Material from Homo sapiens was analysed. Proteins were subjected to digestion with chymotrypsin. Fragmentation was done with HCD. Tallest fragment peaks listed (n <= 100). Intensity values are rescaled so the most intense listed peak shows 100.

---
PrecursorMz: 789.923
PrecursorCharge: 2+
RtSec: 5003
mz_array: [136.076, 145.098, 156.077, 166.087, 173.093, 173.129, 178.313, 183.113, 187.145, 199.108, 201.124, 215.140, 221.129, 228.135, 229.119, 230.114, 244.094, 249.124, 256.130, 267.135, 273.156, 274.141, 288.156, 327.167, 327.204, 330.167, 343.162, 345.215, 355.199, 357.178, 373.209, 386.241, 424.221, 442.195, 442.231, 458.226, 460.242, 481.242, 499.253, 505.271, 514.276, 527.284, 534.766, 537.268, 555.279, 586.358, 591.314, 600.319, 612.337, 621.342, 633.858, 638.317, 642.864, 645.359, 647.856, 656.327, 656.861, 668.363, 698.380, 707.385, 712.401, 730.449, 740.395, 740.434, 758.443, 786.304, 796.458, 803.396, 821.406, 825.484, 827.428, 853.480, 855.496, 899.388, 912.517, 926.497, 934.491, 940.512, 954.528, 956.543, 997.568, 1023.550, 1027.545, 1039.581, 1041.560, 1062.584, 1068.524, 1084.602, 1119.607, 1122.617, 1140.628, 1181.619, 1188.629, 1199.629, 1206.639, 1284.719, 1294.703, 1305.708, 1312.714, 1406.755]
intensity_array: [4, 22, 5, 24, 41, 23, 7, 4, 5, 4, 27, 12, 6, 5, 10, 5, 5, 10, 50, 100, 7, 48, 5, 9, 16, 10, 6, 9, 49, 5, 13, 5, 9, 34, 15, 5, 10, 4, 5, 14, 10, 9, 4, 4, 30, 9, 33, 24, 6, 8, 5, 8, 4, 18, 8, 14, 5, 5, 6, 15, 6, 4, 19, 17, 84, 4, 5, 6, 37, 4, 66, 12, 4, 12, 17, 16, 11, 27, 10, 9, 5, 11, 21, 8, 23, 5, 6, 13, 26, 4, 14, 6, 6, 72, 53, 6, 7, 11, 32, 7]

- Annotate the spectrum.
  145.10 = a2, 166.09 = y1, 173.09 = b2, 173.13 = int(TV-CO), 183.11 = int(TV-H2O), 187.15 = int(IT-CO), 199.11 = int(PT), 201.12 = int(TV), 215.14 = int(IT), 229.12 = int(N[Deamidated]I), 230.11 = int(TQ), 244.09 = int(QN[Deamidated]), 249.12 = y2-H2O, 256.13 = b3-H2O, 267.14 = y2, 273.16 = int(SGK), 274.14 = b3, 288.16 = int(TVS), 327.17 = int(PTQ), 330.17 = int(N[Deamidated]IT), 345.22 = a4, 355.20 = b4-H2O, 357.18 = int(QN[Deamidated]I), 373.21 = b4, 386.24 = int(SGKL), 442.20 = int(PTQN[Deamidated]), 442.23 = b5-H2O, 458.23 = int(TQN[Deamidated]I), 460.24 = b5, 499.25 = b6-H2O, 555.28 = int(PTQN[Deamidated]I), 591.31 = b12-H2O²⁺, 600.32 = b12²⁺, 645.36 = b7, 647.86 = b13-H2O²⁺, 656.33 = int(PTQN[Deamidated]IT), 656.86 = b13²⁺, 698.38 = b14-H2O²⁺, 707.39 = b14²⁺, 730.45 = a8, 740.43 = b8-H2O, 758.44 = b8, 803.40 = y7-H2O, 821.41 = y7, 855.50 = b9, 934.49 = y8, 956.54 = b10, 1062.58 = y9, 1084.60 = b11, 1119.61 = y10, 1181.62 = b12-H2O, 1188.63 = y11-H2O, 1199.63 = b12, 1206.64 = y11, 1284.72 = a13, 1294.70 = b13-H2O, 1305.71 = y12, 1312.71 = b13, 1406.76 = y13

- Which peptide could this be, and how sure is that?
  * TATVSGKLPTQN[Deamidated]ITF, firm, 99%

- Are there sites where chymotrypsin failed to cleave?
  None were missed.

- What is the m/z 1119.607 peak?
  The m/z 1119.607 peak is y10, meaning the last 10 residues (GKLPTQNITF), charge 1+.

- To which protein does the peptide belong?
  Inter-alpha-trypsin inhibitor heavy chain H4 (ITIH4, Q14624), residues 506 to 520.